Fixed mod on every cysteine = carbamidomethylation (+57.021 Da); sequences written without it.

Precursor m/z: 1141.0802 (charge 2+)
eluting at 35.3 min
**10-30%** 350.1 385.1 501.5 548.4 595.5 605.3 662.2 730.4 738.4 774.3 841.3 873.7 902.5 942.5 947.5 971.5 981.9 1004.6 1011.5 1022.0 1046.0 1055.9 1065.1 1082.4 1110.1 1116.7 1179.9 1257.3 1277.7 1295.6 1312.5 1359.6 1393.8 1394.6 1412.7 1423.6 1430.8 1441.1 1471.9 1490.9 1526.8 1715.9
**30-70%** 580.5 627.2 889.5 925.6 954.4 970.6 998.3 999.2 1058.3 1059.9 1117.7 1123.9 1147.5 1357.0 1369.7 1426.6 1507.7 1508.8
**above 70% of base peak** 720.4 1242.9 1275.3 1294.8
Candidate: IGNFTIQNVFPQSDGDSSKVK - 99%
Modified residues: none
Formula: C100H157N27O34
Calculated mass: 2280.1386 Da
Error: +3.2 ppm
Bond coverage: 10 of 20
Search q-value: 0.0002
Precursor neutral mass: 2280.146 Da
Fragment ions:
548.4  y5
720.4  y7
1147.5  y11
1294.8  y12
1393.8  y13
1507.7  y14
925.6  y17++
999.2  y18++
1055.9  y19++
774.3  b7
1359.6  b12
1277.7  y12-NH3
970.6  b9-NH3
1715.9  b16-H2O
971.5  b9-NH3 M+1
1508.8  y14 M+1

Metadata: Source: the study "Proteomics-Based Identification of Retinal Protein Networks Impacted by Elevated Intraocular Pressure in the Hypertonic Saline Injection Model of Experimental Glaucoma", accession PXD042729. organism=Rattus norvegicus. The sample: strain: Brown Norway; material: retina. Cleavage enzyme: trypsin. These spectra were measured on LTQ Orbitrap Velos. Low-resolution MS/MS; allow 0.5 m/z on fragment masses.